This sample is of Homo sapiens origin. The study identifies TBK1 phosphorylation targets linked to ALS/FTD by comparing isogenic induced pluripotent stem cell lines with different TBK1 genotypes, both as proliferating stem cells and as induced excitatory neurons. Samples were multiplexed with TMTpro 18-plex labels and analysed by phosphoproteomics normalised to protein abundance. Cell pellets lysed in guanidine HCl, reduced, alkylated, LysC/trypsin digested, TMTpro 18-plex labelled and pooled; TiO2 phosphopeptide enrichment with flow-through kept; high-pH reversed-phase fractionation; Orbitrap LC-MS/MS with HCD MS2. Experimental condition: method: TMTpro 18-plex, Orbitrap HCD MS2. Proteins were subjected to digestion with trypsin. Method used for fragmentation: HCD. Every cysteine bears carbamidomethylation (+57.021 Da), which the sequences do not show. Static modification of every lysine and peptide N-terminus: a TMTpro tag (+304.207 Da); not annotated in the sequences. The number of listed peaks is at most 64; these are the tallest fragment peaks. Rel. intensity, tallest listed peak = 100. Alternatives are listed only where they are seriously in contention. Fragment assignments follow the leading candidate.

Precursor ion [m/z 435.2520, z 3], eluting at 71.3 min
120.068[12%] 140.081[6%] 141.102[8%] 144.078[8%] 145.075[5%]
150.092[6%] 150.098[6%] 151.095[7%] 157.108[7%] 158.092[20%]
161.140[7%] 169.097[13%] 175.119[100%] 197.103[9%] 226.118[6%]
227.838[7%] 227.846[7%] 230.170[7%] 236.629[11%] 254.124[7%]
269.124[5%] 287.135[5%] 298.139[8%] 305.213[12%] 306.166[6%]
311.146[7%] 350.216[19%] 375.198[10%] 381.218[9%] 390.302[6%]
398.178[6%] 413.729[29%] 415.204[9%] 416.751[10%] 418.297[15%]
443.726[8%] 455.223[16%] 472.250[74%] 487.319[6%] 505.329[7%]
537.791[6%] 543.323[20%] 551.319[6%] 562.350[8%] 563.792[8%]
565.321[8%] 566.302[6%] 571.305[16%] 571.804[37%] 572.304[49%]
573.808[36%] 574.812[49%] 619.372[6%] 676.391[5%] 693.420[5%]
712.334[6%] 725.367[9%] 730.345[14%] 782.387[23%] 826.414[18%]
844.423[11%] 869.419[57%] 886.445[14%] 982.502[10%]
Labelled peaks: y1 +R (175.119), y3 +AE (375.198), y4 +P (472.250), y4++ (236.629), y9 (886.445), y9++ (443.726), b1 +L (418.297), b2 +S (505.329), b3 +G (562.350), b4 +G (619.372), b5 +G (676.391), b6++ +R (416.751), b9++ +PAE (565.321), y1-H2O (157.108), y1-NH3 (158.092), y2-NH3 (287.135), y4-NH3 (455.223), y5-NH3++ (306.166), y7-NH3 (725.367), y8-NH3 (782.387), y9-NH3 (869.419), b2-H2O (487.319), a1 (390.302), internal-PA-CO (141.102), internal-PA (169.097), internal-PAE (298.139), whole tag (305.213)
First choice: LSGGGRPAER [99%]
Modifications: only the fixed ones; Molecular formula: C48[13C]7H95N17[15N]2O17; Share of listed intensity explained: 50%; Cleavages seen: 8 of 9; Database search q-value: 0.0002; Protein match: Numb-like protein (NUMBL, Q9Y6R0); Protein's organism: Homo sapiens; Precursor neutral mass: 1302.734 Da